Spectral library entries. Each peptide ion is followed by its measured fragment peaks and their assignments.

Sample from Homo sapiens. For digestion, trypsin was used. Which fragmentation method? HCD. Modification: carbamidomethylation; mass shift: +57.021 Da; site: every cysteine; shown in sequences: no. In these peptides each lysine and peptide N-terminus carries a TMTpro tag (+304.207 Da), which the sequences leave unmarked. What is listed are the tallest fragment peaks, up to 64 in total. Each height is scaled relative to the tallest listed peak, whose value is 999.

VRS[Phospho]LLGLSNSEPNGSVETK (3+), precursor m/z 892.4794
120.081 363
136.075 247
167.081 107
212.103 240 PN internal
227.842 176
230.170 295
233.180 117
241.093 102
269.124 195 PNG internal
305.214 258 cleaved tag
315.206 128 b3-H3PO4 2+
323.224 150
338.146 132
356.156 133 PNGS internal
364.195 104 b3 2+
371.748 133 b4-H3PO4 2+
388.288 106
404.282 165 b1
451.319 690 y1
463.281 105
505.789 130 b6 2+
552.366 834 y2
559.311 119 y8-H2O 2+
560.383 112 b2
562.330 142 b7 2+
568.316 583 y8 2+
613.879 135 b9-H3PO4 2+
629.404 183 b3-H3PO4
657.396 166 b10-H3PO4 2+
662.867 126 b9 2+
663.399 148 y3-H2O
681.409 999 y3
697.378 121 b10-H2O 2+
707.919 157
712.911 167
721.916 564 b11-H3PO4 2+
730.921 167
756.907 138
761.898 321 b11-H2O 2+
770.905 354 b11 2+
780.477 426 y4
853.816 124
854.147 268
859.820 767 precursor-H3PO4 3+
865.824 184
867.508 240 y5
886.473 203 precursor-H2O 3+
899.493 114 b15-H3PO4 2+
924.530 418 y6
939.474 105 b15-H2O 2+
953.548 132 b5
997.682 108
1038.571 180 y7
1117.615 104 y8-H2O
1118.602 122 y8-NH3
1135.625 936 y8
1208.659 141
1226.751 103 b9-H3PO4
1414.830 342
1432.841 148
1442.826 506 b11-H3PO4
1460.835 170
1522.791 117 b11-H2O
1540.802 222 b11
Assignment confidence: 99%

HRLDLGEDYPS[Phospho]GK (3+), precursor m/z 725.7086
120.081 49
136.075 213 imm(Y)
140.081 63
175.119 330
227.845 136
230.170 215
233.180 48
255.145 79
272.171 999
301.150 47
305.213 251 cleaved tag
323.224 132
386.700 64 y4 2+
388.287 85
404.282 95
405.233 72 b4-NH3 2+
413.745 236 b4 2+
440.281 65
451.318 265 y1
491.313 68 y2-NH3
495.282 48
508.340 127 y2
545.347 181
563.319 56 b7 2+
577.361 168 y3-H3PO4
579.377 106
594.333 54
605.356 410
612.320 62 b8-NH3 2+
620.832 788 b8 2+
651.434 97
674.414 253 y4-H3PO4
693.047 939 precursor-H3PO4 3+
693.418 262
699.049 143
699.421 78
702.363 118 b9 2+
702.864 191 b9 2+ 13C
809.462 56 b4-NH3
826.483 128 b4
837.477 122 y5-H3PO4
951.997 132
952.498 623 y6-H3PO4
958.501 119
958.999 196
959.057 60
961.005 237
961.507 331
962.564 59
970.512 47
989.556 208
1079.522 55
1084.537 76
1085.536 122
1223.637 51 b8-NH3
1240.657 400 b8
1294.673 47
1375.724 63 a9
1403.719 126 b9
1742.860 61
1743.852 102
1746.854 65
1747.864 98
1766.892 68
Assignment confidence: 99%

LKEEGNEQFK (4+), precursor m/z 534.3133
120.080 862 imm(F)
136.075 28
175.119 49
177.102 29
187.071 53 EG internal
197.128 29
205.097 60
226.082 23 NE-H2O internal
227.839 68
227.847 21
230.170 83
231.112 50
233.164 441
233.180 41
240.097 23
244.092 111 NE internal
261.159 127
262.118 79
305.213 164 cleaved tag
318.180 41
323.223 26
354.722 28
357.176 34
363.165 49
388.287 91
390.302 25 a1
391.160 101
418.297 68 b1
425.803 127 b2 2+
450.315 24
451.318 999 y1
461.303 30
476.249 57
476.326 22
477.782 36
490.324 150 b3 2+
504.243 59
507.553 34
512.329 47
520.303 20
520.637 22
540.848 25
554.845 130 b4 2+
564.402 393
583.356 104 b5 2+
592.372 22
598.386 242 y2
626.380 41
640.377 176 b6 2+
690.901 31
693.444 77
704.898 87 b7 2+
709.417 43 y3-NH3
712.912 26
713.412 36
713.913 38
715.416 26
716.420 29
726.445 25 y3
750.466 143
769.428 24
789.476 22
807.487 679
954.555 66
Assignment confidence: 99%